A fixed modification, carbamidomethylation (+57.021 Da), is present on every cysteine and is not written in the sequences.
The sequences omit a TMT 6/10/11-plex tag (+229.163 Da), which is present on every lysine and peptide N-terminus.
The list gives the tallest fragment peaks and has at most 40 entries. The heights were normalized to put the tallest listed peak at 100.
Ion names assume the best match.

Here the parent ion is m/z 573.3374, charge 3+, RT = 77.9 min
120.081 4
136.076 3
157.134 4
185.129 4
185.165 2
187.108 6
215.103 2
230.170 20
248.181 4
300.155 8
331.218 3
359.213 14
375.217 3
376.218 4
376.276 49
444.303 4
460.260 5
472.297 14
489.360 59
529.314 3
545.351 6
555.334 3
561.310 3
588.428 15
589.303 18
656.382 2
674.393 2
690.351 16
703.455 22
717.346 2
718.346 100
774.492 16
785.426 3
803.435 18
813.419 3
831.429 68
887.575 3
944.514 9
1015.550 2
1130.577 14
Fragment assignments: y1 +K = 376.276, y2 +L = 489.360, y3 +V = 588.428, y4 +D = 703.455, y5 +A = 774.492, y6 +L = 887.575, b1 +E = 359.213, b2 +T = 460.260, b3 +E = 589.303, b4 +E = 718.346, b5 +I = 831.429, b6 +L = 944.514, b7 +A = 1015.550, b8 +D = 1130.577, b5-H2O = 813.419, a1 = 331.218, a3 = 561.310, a4 = 690.351, a5 = 803.435, internal LA-CO = 157.134, internal LA = 185.129, internal DV-CO = 187.108, internal DV = 215.103, internal LAD = 300.155, whole tag = 230.170
Plausible peptides:
* ETEEILADVLK 99%
Formula: C71[13C]8H134N14[15N]2O25; Error: -0.7 ppm; Matched intensity: 89%; Cleavages seen: 10 of 10; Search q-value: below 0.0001; Observed mass: 1716.990 Da; Residues the ladder does not order: none

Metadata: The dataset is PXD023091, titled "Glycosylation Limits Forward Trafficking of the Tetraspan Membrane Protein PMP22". Organism of origin: Homo sapiens. Sample details: strain: HEK293; material: cell lysate; treatment: anti-myc co-immunoprecipitation (PMP22 bait); extract: anti-myc immunoprecipitate; method: TMT 6-plex, MudPIT LC-MS/MS. Digestion of the proteins employed trypsin. Fragmentation: HCD.